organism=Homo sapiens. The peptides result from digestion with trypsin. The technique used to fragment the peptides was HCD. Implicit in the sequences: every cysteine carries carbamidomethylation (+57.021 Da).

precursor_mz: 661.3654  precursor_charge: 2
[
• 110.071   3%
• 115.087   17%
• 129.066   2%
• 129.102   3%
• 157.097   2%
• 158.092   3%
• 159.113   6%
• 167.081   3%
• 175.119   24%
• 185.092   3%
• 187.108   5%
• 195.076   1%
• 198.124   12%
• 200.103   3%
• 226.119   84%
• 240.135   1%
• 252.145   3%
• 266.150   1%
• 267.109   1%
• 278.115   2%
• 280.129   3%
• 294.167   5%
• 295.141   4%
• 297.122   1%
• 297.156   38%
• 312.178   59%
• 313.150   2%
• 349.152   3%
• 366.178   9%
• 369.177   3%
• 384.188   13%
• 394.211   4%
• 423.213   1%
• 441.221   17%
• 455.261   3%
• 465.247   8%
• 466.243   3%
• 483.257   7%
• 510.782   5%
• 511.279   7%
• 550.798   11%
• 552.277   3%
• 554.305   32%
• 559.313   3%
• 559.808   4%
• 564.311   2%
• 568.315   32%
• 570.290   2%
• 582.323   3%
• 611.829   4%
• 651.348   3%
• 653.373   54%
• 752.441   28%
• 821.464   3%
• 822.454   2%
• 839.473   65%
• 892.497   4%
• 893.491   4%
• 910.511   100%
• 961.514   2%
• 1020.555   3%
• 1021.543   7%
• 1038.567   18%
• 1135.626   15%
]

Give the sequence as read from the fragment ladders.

The neutral mass of the precursor (m/z 661.3654, 2+) is 1320.716 Da.

The y ladder begins at 19.018 (water plus a proton) and is read from the C-terminus:
y1 175.119: +156.101 = R
y2 312.178: +137.059 = H
y3 441.221: +129.043 = E
y4 554.305: +113.084 = L/I
y5 653.373: +99.068 = V
y6 752.441: +99.068 = V
y7 839.473: +87.032 = S
y8 910.511: +71.038 = A
y9 1038.567: +128.056 = Q
y10 1135.626: +97.059 = P
Step from the last y ion to MH+: 186.10 = a gap that could be W, or S + V

b ladder, starting at 1.007 for a proton, read from the N-terminus:
b2 187.108: +186.101 = a gap that could be S + V
b ion 483.257: +296.149 = an unresolved gap
b ion 570.290: +87.033 = S

Combined: [gap 186.101]PQASVVLEHR. These steps give only the mass of each gap. Leu and Ile weigh the same, so both are written L.

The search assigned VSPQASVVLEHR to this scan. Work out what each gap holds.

186.101 = VS (calculated 186.100)
The peptide's calculated mass is 1320.715 Da.

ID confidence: high, 99%
Labelled peaks: 110.071 immonium H | 157.097 int. SP-CO | 158.092 y1-NH3 | 159.113 a2 | 167.081 int. SP-H2O | 175.119 y1 | 185.092 int. SP | 187.108 b2 | 198.124 int. PQ-CO | 200.103 int. QA | 226.119 int. PQ | 266.150 b3-H2O | 267.109 int. EH | 294.167 y2-H2O | 295.141 int. SPQ-H2O | 297.156 int. PQA | 312.178 y2 | 313.150 int. SPQ | 384.188 int. SPQA | 394.211 b4-H2O | 423.213 y3-H2O | 441.221 y3 | 455.261 a5 | 465.247 b5-H2O | 483.257 b5 | 510.782 y9-H2O 2+ | 511.279 y9-NH3 2+ | 552.277 b6-H2O | 554.305 y4 | 559.313 y10-H2O 2+ | 559.808 y10-NH3 2+ | 568.315 y10 2+ | 570.290 b6 | 582.323 int. PQASVV | 611.829 y11 2+ | 651.348 b7-H2O | 653.373 y5 | 752.441 y6 | 821.464 y7-H2O | 822.454 y7-NH3 | 839.473 y7 | 892.497 y8-H2O | 893.491 y8-NH3 | 910.511 y8 | 1020.555 y9-H2O | 1021.543 y9-NH3 | 1038.567 y9 | 1135.626 y10